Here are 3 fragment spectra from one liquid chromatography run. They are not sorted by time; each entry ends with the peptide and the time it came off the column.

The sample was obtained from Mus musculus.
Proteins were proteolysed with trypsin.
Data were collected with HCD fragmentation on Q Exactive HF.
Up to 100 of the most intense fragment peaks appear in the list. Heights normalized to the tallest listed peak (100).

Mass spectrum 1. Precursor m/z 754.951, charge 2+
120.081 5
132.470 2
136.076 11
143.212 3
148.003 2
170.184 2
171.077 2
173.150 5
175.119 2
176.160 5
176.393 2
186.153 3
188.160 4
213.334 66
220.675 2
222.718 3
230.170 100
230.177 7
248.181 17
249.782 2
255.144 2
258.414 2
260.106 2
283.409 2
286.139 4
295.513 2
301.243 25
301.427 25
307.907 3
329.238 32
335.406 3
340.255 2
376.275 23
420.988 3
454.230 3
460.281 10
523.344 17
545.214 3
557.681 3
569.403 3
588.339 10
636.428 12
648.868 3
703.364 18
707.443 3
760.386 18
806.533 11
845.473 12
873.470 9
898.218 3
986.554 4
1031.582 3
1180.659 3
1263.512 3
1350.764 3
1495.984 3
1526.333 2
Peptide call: [TMT6plex]-VMQN[Deamidated]GLLFK[TMT6plex] [very strong, 99%]
What each peak is: y1+ = 376.275 | y2+ = 523.344 | y3+ = 636.428 | y5+ = 806.533 | y8+ = 1180.659 | b1+ = 329.238 | b2+ = 460.281 | b3+ = 588.339 | b4+ = 703.364 | b5+ = 760.386 | b6+ = 873.470 | b7+ = 986.554 | a1+ = 301.243 | a6+ = 845.473 | int. N[Deamidated]GL = 286.139 | Imm-F = 120.081 | whole tag = 230.170
Eluted at 86.1 min

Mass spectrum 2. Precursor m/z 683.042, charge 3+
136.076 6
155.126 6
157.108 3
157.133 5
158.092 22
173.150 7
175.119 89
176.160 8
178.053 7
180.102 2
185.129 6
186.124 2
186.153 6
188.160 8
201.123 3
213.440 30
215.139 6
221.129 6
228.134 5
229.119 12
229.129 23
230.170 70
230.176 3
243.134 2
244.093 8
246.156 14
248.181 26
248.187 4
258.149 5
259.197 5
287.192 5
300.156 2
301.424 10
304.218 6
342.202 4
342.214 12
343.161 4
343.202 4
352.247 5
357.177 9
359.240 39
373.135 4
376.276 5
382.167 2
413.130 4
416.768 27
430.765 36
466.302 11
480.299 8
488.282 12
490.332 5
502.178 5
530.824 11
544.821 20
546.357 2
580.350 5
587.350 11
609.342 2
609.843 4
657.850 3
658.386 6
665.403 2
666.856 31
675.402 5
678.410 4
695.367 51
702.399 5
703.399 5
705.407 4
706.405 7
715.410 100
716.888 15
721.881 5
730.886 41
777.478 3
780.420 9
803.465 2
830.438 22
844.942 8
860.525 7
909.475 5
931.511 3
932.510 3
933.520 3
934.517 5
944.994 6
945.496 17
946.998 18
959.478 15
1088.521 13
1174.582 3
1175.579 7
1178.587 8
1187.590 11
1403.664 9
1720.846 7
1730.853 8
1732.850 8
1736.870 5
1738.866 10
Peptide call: [TMT6plex]-GK[TMT6plex]SEVEEN[Deamidated]GAVEIAR [very strong, 99%]
What each peak is: y1+ = 175.119 | y2+ = 246.156 | y3+ = 359.240 | y4+ = 488.282 | y5+ = 587.350 | y6+ = 658.386 | y7+ = 715.410 | y8+ = 830.438 | y9+ = 959.478 | y10+ = 1088.521 | y11+ = 1187.590 | y13+ = 1403.664 | b1+ = 287.192 | b4+ = 860.525 | b4++ = 430.765 | b5++ = 480.299 | b6++ = 544.821 | b7++ = 609.342 | b8++ = 666.856 | b9++ = 695.367 | b10++ = 730.886 | b11++ = 780.420 | b12++ = 844.942 | y1-H2O+ = 157.108 | y1-NH3+ = 158.092 | y2-NH3+ = 229.129 | y3-NH3+ = 342.214 | b8-H2O++ = 657.850 | b10-H2O++ = 721.881 | a1+ = 259.197 | int. IA-CO = 157.133 | int. IA = 185.129 | int. EV-CO = 201.123 | int. EI-CO = 215.139 | int. GAV = 228.134 | int. EV = 229.119 | int. EI = 243.134 | int. N[Deamidated]GA = 244.093 | int. AVE = 300.156 | int. VEI = 342.202 | int. N[Deamidated]GAV = 343.161 | int. GAVE = 357.177 | int. EN[Deamidated]GA = 373.135 | whole tag = 230.170
Eluted at 38.0 min

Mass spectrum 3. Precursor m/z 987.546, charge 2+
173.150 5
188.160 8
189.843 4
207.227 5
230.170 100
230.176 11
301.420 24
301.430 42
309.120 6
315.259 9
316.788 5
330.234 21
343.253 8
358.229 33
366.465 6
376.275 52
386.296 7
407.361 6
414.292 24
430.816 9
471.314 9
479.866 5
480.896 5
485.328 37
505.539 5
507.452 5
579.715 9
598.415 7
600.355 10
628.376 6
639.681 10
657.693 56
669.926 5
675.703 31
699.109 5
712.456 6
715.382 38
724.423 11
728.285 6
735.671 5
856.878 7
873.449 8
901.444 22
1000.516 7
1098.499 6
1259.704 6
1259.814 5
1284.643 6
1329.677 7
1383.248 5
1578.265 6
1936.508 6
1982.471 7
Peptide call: [TMT6plex]-QLEN[Deamidated]GEVNIEELK[TMT6plex] [very strong, 99%]
What each peak is: y1+ = 376.275 | y9+ = 1259.704 | b1+ = 358.229 | b2+ = 471.314 | b3+ = 600.355 | b4+ = 715.382 | b6+ = 901.444 | b7+ = 1000.516 | a1+ = 330.234 | a6+ = 873.449 | whole tag = 230.170
Eluted at 79.5 min